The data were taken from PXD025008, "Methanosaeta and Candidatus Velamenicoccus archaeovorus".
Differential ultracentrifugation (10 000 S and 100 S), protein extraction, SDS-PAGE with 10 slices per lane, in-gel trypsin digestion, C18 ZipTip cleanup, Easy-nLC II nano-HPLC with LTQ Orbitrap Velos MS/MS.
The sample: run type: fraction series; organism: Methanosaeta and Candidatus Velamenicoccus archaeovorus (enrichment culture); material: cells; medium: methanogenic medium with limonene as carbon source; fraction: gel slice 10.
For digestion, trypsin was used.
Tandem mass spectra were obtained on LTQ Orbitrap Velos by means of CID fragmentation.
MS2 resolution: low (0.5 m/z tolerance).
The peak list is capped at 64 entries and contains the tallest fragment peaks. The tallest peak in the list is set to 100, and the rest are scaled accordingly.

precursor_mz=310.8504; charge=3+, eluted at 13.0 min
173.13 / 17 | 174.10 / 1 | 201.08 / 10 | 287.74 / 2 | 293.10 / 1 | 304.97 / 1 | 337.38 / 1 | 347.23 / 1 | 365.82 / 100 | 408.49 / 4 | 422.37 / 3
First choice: SLGVVKGDR
Posterior probability: 99%
Also possible: none found
Elemental formula: C39H71N13O13
Calculated mass: 929.5294 Da
Intensity explained: 92%
Bond coverage: 2 of 8
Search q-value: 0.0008
Observed mass: 929.529 Da
Residues the ladder does not order: G3-R9
Peak labels: {"y7^2": 365.82, "a2": 173.13, "b2": 201.08, "y8^2": 422.37}